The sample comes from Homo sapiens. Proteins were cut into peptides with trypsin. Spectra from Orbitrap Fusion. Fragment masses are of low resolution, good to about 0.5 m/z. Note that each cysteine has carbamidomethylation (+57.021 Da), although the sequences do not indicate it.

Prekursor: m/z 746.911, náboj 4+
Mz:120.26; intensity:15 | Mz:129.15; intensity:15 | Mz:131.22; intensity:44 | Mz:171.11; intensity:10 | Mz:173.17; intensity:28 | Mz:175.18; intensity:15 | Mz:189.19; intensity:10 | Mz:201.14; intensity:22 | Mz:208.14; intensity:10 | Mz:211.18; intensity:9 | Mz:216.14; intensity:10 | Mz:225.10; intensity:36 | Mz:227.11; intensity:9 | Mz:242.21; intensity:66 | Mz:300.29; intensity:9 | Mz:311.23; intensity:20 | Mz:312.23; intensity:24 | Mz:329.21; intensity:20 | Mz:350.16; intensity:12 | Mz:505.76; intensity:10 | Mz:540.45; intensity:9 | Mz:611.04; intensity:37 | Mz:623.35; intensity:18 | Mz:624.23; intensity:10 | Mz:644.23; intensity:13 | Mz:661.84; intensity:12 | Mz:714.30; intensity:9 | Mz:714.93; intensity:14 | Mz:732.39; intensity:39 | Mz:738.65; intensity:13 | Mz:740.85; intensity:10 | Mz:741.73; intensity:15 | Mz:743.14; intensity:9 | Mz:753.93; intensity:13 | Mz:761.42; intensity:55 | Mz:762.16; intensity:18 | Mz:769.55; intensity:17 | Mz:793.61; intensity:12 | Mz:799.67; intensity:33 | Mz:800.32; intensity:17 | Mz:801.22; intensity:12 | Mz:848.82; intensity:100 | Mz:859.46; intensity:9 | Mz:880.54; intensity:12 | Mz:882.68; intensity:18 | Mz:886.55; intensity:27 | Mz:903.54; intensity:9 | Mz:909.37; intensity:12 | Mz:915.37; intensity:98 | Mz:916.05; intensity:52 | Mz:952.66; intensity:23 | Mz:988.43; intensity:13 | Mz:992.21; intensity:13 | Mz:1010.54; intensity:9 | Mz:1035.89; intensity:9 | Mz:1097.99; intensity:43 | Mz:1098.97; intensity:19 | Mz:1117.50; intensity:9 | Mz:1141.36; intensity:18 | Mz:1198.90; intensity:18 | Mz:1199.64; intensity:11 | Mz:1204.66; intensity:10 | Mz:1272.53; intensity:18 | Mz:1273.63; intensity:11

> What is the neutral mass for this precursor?
M = (m/z − 1.00728) × 4 = 2983.615 Da.

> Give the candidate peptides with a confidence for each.
LQSLFDSPDFSKITGKPIKLTQVEHR [near certain, 99%]

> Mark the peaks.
[(848.82, "y22^3+ or b23^3+"), (915.37, "y24^3+"), (242.21, "b2"), (761.42, "y20^3+"), (1097.99, "y19^2+"), (732.39, "y19^3+"), (611.04, "y10^2+"), (225.10, "b2-NH3"), (799.67, "y21^3+"), (312.23, "y2"), (311.23, "b3-H2O"), (329.21, "b3"), (1272.53, "y22^2+ or b23^2+"), (1141.36, "y20^2+"), (882.68, "y7"), (1198.90, "y21^2+"), (769.55, "y6"), (175.18, "y1"), (120.26, "F immonium"), (988.43, "b18^2+"), (753.93, "y13^2+"), (1010.54, "y8"), (540.45, "y4")]

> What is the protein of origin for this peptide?
Pigment epithelium-derived factor (SERPINF1, P36955), residues 334 to 359.

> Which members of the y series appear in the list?
y1, y2, y4, y6, y7, y8, y10, y13, y19, y20, y21 and y24.

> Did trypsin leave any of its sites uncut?
Uncut after K12 and K19; total 2.